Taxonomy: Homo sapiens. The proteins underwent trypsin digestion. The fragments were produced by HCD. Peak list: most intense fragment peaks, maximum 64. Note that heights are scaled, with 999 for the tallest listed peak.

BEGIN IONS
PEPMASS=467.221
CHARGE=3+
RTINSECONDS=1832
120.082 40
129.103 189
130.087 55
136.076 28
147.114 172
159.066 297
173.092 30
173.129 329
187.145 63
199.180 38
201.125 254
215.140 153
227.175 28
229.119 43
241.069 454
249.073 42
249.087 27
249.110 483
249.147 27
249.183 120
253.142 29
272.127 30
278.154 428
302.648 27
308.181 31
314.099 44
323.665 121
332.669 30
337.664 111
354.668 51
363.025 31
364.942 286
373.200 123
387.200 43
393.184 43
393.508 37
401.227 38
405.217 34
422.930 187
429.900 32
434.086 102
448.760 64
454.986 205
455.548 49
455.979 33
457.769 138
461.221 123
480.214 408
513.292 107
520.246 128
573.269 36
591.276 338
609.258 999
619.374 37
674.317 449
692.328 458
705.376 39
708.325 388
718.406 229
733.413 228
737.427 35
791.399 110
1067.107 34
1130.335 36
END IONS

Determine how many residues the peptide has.
Number of residues: 12.

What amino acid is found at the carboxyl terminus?
That is lysine (K).

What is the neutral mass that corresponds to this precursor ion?
In daltons, 1398.641, from (m/z − 1.00728) × 3.

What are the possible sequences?
1. KFEDATVQ(deam)SDMK	high, 99%

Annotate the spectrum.
120.082 [F immonium] | 129.103 [y1-H2O] | 130.087 [y1-NH3] | 147.114 [y1] | 173.092 [internal AT] | 173.129 [internal TV-CO] | 201.125 [internal TV] | 229.119 [internal VQ(deam)] | 278.154 [y2] | 337.664 [b6-H2O++] | 354.668 [y6++] | 387.200 [b3-H2O] | 393.184 [y3] | 405.217 [b3] | 461.221 [precursor-H2O+++] | 480.214 [y4] | 520.246 [b4] | 573.269 [b5-H2O] | 591.276 [b5] | 609.258 [y5] | 674.317 [b6-H2O] | 692.328 [b6] | 708.325 [y6] | 791.399 [b7]

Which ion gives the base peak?
m/z: 609.258 | Ion: y5 | Description: the last 5 residues (QSDMK), charge 1+